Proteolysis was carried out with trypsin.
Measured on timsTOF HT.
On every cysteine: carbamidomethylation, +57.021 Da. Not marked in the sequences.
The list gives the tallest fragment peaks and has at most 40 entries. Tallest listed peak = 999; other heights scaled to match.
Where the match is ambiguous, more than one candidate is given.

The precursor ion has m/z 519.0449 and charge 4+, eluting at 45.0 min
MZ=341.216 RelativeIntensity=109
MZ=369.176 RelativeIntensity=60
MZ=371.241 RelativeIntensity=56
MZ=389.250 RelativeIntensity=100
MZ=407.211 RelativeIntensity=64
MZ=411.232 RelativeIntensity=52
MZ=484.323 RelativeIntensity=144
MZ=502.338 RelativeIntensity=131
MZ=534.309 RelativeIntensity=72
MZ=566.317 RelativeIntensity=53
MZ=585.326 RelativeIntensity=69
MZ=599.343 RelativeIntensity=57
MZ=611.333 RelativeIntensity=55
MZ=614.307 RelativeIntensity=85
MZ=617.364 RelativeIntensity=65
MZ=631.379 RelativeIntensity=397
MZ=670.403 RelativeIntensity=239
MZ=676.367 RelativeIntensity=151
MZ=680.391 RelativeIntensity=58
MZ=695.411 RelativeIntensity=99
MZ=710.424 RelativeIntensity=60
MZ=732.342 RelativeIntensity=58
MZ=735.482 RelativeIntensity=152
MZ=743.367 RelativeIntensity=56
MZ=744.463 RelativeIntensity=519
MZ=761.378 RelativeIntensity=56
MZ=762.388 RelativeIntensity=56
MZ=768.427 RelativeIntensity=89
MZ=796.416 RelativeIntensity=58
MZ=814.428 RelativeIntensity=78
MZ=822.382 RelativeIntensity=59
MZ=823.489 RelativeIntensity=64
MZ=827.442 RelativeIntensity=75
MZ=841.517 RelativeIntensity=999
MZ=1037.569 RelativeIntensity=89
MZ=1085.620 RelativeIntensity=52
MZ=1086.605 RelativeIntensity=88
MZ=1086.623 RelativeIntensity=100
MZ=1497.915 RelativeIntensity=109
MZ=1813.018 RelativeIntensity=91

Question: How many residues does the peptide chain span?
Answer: Its length is 19 residues.

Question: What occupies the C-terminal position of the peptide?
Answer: Lysine, K.

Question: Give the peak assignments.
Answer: 389.250 y3+, 502.338 y4+, 631.379 y5+, 744.463 y6+, 841.517 y7+, 1086.623 y10+, 1497.915 y14+, 1813.018 y17+, 761.378 b7+, 371.241 y3-H2O+, 484.323 y4-H2O+, 823.489 y7-H2O+, 743.367 b7-H2O+, 695.411 int PLEINK

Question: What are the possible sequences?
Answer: IFDEAGKLISSAPLEINKK [very high]

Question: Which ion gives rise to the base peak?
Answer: That's y7+ at m/z 841.517, in other words the last 7 residues (PLEINKK), charge 1+.

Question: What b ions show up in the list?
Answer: b7.